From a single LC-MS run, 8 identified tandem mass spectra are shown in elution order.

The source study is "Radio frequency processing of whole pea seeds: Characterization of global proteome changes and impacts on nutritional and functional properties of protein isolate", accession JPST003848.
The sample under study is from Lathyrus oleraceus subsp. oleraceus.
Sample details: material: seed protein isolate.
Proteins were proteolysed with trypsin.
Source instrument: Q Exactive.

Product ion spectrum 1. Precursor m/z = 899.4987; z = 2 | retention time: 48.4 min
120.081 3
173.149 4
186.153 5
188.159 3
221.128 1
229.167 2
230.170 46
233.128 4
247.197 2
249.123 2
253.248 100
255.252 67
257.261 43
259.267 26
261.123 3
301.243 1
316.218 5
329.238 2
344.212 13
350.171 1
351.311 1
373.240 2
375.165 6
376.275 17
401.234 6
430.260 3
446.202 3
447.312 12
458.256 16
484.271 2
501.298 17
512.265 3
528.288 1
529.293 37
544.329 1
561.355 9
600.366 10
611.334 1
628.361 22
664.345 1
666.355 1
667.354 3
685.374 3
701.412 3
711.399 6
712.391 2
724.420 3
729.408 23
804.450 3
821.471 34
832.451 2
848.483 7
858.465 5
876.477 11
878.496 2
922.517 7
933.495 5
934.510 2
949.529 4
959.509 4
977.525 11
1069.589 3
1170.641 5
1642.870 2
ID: (tmt)-NGGAVTFTPYNAK(tmt), 99%
Calculated monoisotopic mass: 1796.9827 Da; Cleavages seen: 12 of 12
Assignments:
376.28	y1+
447.31	y2+
561.36	y3+
724.42	y4+
821.47	y5+
922.52	y6+
1069.59	y7+
1170.64	y8+
344.21	b1+
401.23	b2+
458.26	b3+
529.29	b4+
628.36	b5+
729.41	b6+
876.48	b7+
977.53	b8+
544.33	y3-NH3+
804.45	y5-NH3+
512.27	b4-NH3+
611.33	b5-NH3+
711.40	b6-H2O+
858.47	b7-H2O+
959.51	b8-H2O+
316.22	a1+
373.24	a2+
430.26	a3+
501.30	a4+
600.37	a5+
701.41	a6+
848.48	a7+
949.53	a8+
221.13	int TF-CO
233.13	int PY-CO
249.12	int TF
261.12	int PY
350.17	int TFT
375.17	int PYN
446.20	int PYNA
120.08	imm(F)
230.17	cleaved tag

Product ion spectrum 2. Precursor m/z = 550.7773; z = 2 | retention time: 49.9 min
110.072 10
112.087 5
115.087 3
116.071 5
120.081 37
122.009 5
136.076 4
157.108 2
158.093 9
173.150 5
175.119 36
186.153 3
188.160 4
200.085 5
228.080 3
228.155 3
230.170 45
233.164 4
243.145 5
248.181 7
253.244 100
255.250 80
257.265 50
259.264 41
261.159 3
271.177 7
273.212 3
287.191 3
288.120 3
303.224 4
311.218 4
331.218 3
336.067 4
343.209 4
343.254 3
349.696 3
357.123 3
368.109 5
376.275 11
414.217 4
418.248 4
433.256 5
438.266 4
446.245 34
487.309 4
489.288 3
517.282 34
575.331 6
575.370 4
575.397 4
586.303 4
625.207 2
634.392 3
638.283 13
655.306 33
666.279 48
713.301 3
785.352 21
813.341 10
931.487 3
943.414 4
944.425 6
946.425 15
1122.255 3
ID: [+229.1629]-TDAC[+45.9877]FIR, 90%
Assignments:
175.12	y1+
655.31	y5+
331.22	b1+
446.25	b2+
517.28	b3+
666.28	b4+
813.34	b5+
157.11	y1-H2O+
158.09	y1-NH3+
271.18	y2-NH3+
638.28	y5-NH3+
303.22	a1+
418.25	a2+
489.29	a3+
785.35	a5+
336.07	int DAC[+45.9877]
368.11	int AC[+45.9877]F
112.09	imm(R-NH3)
120.08	imm(F)
230.17	cleaved tag

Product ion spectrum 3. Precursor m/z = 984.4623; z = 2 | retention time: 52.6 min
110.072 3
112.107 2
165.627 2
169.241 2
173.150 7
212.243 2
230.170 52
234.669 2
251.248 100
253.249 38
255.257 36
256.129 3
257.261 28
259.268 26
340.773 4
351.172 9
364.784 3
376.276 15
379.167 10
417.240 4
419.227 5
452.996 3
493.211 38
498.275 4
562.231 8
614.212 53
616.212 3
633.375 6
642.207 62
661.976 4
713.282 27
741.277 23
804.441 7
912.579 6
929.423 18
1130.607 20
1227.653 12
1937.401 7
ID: [+229.1629]-C[+45.9877]NC[+45.9877]VPPGTAGNQEK[+229.1629], 90%
Assignments:
376.28	y1+
633.38	y3+
804.44	y5+
1130.61	y9+
1227.65	y10+
379.17	b1+
493.21	b2+
642.21	b3+
741.28	b4+
351.17	a1+
614.21	a3+
713.28	a4+
256.13	int PGT
230.17	cleaved tag

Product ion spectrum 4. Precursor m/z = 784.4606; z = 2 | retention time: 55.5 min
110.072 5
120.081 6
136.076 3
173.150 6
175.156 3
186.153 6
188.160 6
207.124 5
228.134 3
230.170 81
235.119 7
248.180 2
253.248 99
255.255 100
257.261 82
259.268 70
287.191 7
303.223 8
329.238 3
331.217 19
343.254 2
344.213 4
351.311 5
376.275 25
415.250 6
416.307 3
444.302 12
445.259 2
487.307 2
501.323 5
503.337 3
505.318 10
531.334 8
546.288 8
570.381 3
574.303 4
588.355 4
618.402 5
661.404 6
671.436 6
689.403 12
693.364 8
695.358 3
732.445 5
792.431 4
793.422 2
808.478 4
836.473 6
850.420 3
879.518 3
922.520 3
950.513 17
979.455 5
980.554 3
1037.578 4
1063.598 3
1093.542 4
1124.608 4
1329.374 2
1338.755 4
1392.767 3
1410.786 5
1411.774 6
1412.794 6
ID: (tmt)-TLSGTFNIEK(tmt), 99%
Calculated monoisotopic mass: 1566.9023 Da; Cleavages seen: 9 of 9
Assignments:
376.28	y1+
505.32	y2+
618.40	y3+
732.45	y4+
879.52	y5+
980.55	y6+
1037.58	y7+
1124.61	y8+
331.22	b1+
444.30	b2+
531.33	b3+
588.36	b4+
689.40	b5+
836.47	b6+
950.51	b7+
1063.60	b8+
487.31	y2-H2O+
303.22	a1+
416.31	a2+
503.34	a3+
661.40	a5+
808.48	a6+
922.52	a7+
120.08	imm(F)
230.17	cleaved tag

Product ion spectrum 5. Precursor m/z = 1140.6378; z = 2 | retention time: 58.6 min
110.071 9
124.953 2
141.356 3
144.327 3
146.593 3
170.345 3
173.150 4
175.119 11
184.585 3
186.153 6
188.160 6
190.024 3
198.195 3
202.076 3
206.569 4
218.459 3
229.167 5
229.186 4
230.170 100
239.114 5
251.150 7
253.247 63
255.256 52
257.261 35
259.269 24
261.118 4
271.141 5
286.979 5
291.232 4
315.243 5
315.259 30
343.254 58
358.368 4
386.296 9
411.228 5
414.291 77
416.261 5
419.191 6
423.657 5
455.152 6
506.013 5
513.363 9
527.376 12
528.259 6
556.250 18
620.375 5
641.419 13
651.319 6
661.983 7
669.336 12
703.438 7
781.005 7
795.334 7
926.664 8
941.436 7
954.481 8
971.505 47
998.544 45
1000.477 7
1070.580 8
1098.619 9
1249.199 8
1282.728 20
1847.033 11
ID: (tmt)-LALNNQDVIVPGYTHLQR, 99%
Calculated monoisotopic mass: 2279.2589 Da; Cleavages seen: 9 of 17
Assignments:
175.12	y1+
416.26	y3+
971.51	y8+
1070.58	y9+
1282.73	y11+
343.25	b1+
414.29	b2+
527.38	b3+
641.42	b4+
998.54	b7+
954.48	y8-NH3+
315.26	a1+
386.30	a2+
239.11	int TH
251.15	int HL
419.19	int PGYT
556.25	int PGYTH
669.34	int PGYTHL
110.07	imm(H)
230.17	cleaved tag

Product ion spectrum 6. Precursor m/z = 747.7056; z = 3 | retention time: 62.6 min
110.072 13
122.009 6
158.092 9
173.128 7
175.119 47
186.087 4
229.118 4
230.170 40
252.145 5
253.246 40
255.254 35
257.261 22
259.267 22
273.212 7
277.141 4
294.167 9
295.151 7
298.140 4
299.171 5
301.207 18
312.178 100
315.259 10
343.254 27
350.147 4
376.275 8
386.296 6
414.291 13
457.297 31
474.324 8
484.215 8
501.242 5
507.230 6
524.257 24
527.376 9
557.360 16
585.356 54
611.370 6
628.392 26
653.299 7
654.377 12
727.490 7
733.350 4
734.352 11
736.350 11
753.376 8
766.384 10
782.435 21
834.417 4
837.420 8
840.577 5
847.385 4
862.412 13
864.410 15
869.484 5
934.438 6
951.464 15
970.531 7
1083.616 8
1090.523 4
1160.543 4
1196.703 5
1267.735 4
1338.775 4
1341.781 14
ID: [+229.1629]-LNQC[+45.9877]QLDSINALEPDHR, 90%
Assignments:
175.12	y1+
312.18	y2+
524.26	y4+
653.30	y5+
766.38	y6+
837.42	y7+
951.46	y8+
343.25	b1+
457.30	b2+
585.36	b3+
734.35	b4+
862.41	b5+
1090.52	b7+
158.09	y1-NH3+
294.17	y2-H2O+
295.15	y2-NH3+
507.23	y4-NH3+
934.44	y8-NH3+
315.26	a1+
557.36	a3+
834.42	a5+
186.09	int NA
229.12	int LD
299.17	int INA
350.15	int PDH
110.07	imm(H)
230.17	cleaved tag

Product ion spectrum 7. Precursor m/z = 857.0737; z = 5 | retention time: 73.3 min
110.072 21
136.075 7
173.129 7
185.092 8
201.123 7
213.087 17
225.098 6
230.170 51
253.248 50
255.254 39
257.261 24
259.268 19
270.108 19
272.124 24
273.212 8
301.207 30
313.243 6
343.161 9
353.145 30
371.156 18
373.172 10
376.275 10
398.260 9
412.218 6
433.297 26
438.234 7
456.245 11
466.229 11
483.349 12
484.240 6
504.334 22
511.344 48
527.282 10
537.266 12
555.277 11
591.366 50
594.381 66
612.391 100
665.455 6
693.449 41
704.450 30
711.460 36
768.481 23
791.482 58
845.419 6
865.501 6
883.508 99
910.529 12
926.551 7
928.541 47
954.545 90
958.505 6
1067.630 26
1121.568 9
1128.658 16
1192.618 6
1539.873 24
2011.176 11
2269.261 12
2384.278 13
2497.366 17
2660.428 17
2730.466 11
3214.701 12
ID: (tmt)-APITVGDAIPDGTLAYLDEENK(tmt)PQSVSIHSLSAGK(tmt), 99%
Calculated monoisotopic mass: 4280.3149 Da; Cleavages seen: 23 of 34
Assignments:
376.28	y1+
433.30	y2+
504.33	y3+
591.37	y4+
704.45	y5+
791.48	y6+
928.54	y7+
1128.66	y9+
1539.87	y13+
2011.18	y15+
2269.26	y17+
2384.28	y18+
2497.37	y19+
2660.43	y20+
3214.70	y26+
301.21	b1+
398.26	b2+
511.34	b3+
612.39	b4+
711.46	b5+
768.48	b6+
883.51	b7+
954.55	b8+
1067.63	b9+
910.53	y7-H2O+
594.38	b4-H2O+
693.45	b5-H2O+
865.50	b7-H2O+
273.21	a1+
483.35	a3+
926.55	a8+
173.13	int TV-CO
185.09	int PD-CO
201.12	int TV
213.09	int PD
225.10	int HS
270.11	int PDG
272.12	int VGD
343.16	int VGDA
371.16	int PDGT
373.17	int TVGD
412.22	int PQSV
484.24	int PDGTL
555.28	int PDGTLA
110.07	imm(H)
136.08	imm(Y)
230.17	cleaved tag

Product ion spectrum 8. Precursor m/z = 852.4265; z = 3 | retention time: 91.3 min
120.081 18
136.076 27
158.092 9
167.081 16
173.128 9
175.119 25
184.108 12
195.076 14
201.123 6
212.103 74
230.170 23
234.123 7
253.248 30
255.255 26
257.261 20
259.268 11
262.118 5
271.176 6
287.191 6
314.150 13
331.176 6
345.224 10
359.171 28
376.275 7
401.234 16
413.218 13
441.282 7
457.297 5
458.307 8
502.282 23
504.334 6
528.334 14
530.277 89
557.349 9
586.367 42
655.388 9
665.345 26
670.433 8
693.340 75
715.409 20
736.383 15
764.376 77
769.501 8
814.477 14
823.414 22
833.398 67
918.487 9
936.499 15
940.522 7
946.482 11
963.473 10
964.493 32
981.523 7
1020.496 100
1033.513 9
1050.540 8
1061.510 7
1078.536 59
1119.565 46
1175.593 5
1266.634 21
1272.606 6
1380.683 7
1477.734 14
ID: [+229.1629]-GNEYASLNPNFVGC[+45.9877]VEGALGIR, 90%
Assignments:
175.12	y1+
345.22	y3+
458.31	y4+
586.37	y6+
715.41	y7+
814.48	y8+
963.47	y9+
1020.50	y10+
1119.57	y11+
1266.63	y12+
1380.68	y13+
1477.73	y14+
287.19	b1+
401.23	b2+
530.28	b3+
693.34	b4+
764.38	b5+
964.49	b7+
1078.54	b8+
1175.59	b9+
158.09	y1-NH3+
271.18	y2-NH3+
441.28	y4-NH3+
833.40	b6-H2O+
946.48	b7-H2O+
1061.51	b8-NH3+
1272.61	b10-NH3+
502.28	a3+
665.35	a4+
736.38	a5+
936.50	a7+
1050.54	a8+
173.13	int SL-CO
184.11	int NP-CO
201.12	int SL
212.10	int NP
234.12	int NF-CO
262.12	int NF
359.17	int PNF
120.08	imm(F)
136.08	imm(Y)
230.17	cleaved tag